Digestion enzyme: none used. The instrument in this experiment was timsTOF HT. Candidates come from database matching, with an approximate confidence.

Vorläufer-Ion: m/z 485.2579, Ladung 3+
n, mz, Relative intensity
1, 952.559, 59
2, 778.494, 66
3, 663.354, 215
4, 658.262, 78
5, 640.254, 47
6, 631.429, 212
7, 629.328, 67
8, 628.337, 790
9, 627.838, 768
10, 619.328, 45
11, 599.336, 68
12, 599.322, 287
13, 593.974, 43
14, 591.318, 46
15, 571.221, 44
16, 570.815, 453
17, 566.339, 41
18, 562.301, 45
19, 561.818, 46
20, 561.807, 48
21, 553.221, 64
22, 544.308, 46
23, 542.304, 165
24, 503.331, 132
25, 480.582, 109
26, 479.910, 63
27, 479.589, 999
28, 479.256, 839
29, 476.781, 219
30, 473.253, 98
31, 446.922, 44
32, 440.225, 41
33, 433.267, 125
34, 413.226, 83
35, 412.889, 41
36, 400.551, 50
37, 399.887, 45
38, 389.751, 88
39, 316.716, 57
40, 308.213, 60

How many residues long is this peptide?
Length: 14 residues.

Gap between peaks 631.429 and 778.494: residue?
Peak-to-peak difference 147.065; matches phenylalanine (F), residue mass 147.068.

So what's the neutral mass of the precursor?
Using (m/z − 1.00728) × 3, the mass is 1452.752 Da.

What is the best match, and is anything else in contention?
QAGGGMSSFKTRVK (firm)

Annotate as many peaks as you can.
- 389.751: y6²⁺
- 399.887: y11³⁺
- 433.267: y7²⁺
- 476.781: y8²⁺
- 479.256: precursor-H2O³⁺
- 479.589: precursor-H2O³⁺ isotope
- 503.331: y4
- 542.304: y9²⁺
- 561.807: y10-H2O²⁺
- 562.301: y10-NH3²⁺
- 570.815: y10²⁺
- 599.322: y11²⁺
- 619.328: y12-NH3²⁺
- 627.838: y12²⁺
- 628.337: y12²⁺ isotope
- 631.429: y5
- 658.262: b8-H2O
- 663.354: y13²⁺
- 778.494: y6
- 952.559: y8